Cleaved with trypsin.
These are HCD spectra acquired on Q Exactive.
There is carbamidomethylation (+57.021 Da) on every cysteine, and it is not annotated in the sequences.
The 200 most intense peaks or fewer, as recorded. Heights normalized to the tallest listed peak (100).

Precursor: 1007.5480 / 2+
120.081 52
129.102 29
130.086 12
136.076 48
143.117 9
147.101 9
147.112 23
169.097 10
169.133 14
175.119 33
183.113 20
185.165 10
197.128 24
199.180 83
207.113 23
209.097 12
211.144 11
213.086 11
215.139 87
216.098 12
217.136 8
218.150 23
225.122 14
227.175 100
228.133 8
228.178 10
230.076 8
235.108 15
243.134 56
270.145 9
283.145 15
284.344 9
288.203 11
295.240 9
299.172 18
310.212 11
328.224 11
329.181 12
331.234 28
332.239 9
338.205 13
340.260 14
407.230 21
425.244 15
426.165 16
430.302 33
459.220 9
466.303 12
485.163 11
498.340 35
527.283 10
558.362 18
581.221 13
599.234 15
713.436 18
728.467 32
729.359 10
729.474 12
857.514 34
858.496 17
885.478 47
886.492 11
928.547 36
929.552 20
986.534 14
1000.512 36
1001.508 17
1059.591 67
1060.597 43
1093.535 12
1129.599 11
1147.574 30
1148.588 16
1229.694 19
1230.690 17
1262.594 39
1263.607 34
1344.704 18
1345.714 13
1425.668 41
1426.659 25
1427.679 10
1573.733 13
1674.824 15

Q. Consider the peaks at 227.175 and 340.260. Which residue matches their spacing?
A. The observed gap, 113.085, agrees with the residue mass of leucine or isoleucine (L/I), 113.084.

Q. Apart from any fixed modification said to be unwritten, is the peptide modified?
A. The answer is no.

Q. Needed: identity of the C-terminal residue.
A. Lysine, K.

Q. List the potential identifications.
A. LLLTNDDGIMAEGIQVLAK (confidence 0.99)

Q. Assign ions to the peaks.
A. 227.175 -> b2+; 199.180 -> a2+; 1059.591 -> y10+; 1060.597 -> y10+ iso1; 928.547 -> y9+; 857.514 -> y8+; 430.302 -> y4+; 728.467 -> y7+; 129.102 -> y1-H2O+; 331.234 -> y3+; 147.112 -> y1+; 218.150 -> y2+; 929.552 -> y9+ iso1; 1229.694 -> y12+; 558.362 -> y5+; 1344.704 -> y13+; 299.172 -> int GIQ; 1230.690 -> y12+ iso1; 1674.824 -> y16+; 340.260 -> b3+; 1345.714 -> y13+ iso1; 130.086 -> y1-NH3+; 729.474 -> y7+ iso1; 329.181 -> int LTN; 310.212 -> int LLT-H2O; 328.224 -> int LLT; 228.178 -> b2+ iso1; 332.239 -> y3+ iso1

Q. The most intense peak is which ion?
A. The identity of the m/z 227.175 peak is b2+: the first 2 residues (LL), charge 1+.